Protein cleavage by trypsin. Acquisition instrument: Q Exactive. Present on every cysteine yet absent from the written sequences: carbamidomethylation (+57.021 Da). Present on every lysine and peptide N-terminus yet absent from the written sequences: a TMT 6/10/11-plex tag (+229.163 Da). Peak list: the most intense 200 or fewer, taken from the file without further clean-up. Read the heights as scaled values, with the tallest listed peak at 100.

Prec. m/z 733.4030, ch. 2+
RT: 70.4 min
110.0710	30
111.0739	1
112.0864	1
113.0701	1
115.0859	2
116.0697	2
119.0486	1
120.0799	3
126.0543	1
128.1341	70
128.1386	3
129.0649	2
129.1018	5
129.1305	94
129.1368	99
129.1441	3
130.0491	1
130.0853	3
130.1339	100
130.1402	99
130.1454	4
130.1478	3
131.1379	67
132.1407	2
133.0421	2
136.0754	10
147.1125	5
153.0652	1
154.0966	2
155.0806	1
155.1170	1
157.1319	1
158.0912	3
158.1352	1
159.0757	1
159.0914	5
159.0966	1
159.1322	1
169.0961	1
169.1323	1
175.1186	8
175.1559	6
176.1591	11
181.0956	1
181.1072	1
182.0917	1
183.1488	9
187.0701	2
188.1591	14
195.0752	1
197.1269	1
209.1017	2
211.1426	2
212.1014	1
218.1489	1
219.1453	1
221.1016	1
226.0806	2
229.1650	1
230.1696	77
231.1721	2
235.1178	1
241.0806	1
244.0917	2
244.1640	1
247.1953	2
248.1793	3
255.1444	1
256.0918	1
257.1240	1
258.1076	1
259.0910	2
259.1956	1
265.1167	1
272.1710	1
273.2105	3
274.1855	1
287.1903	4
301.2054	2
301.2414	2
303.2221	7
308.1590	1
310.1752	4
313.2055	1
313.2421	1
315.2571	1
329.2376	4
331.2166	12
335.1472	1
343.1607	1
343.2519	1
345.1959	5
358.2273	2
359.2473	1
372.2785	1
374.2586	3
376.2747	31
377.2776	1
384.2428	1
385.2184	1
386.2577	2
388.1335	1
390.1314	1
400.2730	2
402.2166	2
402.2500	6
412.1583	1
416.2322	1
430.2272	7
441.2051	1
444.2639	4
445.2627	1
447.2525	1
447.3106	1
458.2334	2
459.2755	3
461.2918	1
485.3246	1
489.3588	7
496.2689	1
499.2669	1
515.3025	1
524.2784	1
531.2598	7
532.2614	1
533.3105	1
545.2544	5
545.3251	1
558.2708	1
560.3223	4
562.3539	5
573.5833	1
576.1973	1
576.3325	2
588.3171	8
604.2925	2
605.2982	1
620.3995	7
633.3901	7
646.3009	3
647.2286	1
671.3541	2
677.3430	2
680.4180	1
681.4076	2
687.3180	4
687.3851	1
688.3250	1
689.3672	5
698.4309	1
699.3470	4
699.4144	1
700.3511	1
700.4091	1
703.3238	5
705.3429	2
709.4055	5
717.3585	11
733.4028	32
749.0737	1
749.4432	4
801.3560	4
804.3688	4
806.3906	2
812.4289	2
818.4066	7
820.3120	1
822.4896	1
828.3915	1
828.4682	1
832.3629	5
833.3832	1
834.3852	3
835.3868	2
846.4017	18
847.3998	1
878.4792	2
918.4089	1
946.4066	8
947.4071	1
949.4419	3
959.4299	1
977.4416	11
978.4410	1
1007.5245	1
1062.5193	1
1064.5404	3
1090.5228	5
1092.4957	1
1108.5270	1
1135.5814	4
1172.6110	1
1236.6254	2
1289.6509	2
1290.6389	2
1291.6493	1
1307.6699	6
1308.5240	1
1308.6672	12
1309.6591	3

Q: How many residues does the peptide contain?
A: Number of residues: 9.

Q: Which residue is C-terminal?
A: Lysine, written K.

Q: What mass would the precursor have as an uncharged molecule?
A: Take the m/z, subtract 1.00728, multiply what remains by 2, and you get 1464.791 Da.

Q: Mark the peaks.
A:
376.2747 → y1+ +K
489.3588 → y2+ +I
620.3995 → y3+ +M
749.4432 → y4+ +E
878.4792 → y5+ +E
1007.5245 → y6+ +E
1064.5404 → y7+ +G
1135.5814 → y8+ +A
331.2166 → b1+ +T
402.2500 → b2+ +A
459.2755 → b3+ +G
588.3171 → b4+ +E
717.3585 → b5+ +E
846.4017 → b6+ +E
977.4416 → b7+ +M
1090.5228 → b8+ +I
359.2473 → y1-NH3+
384.2428 → b2-H2O+
699.3470 → b5-H2O+
828.3915 → b6-H2O+
959.4299 → b7-H2O+
303.2221 → a1+
374.2586 → a2+
560.3223 → a4+
689.3672 → a5+
818.4066 → a6+
949.4419 → a7+
733.4028 → precursor++
258.1076 → AGE internal
388.1335 → EEE internal
390.1314 → EEM internal
230.1696 → whole tag
128.1341 → reporter ion
128.1386 → reporter ion
129.1305 → reporter ion
129.1368 → reporter ion
129.1441 → reporter ion
130.1339 → reporter ion
130.1402 → reporter ion
130.1454 → reporter ion
130.1478 → reporter ion
131.1379 → reporter ion
132.1407 → reporter ion iso1
231.1721 → whole tag iso1
377.2776 → y1+ iso1
700.3511 → b5-H2O+ iso1
847.3998 → b6+ iso1
978.4410 → b7+ iso1

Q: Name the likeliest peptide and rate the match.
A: TAGEEEMIK
Confidence: confident, 99%
Could also be: nothing close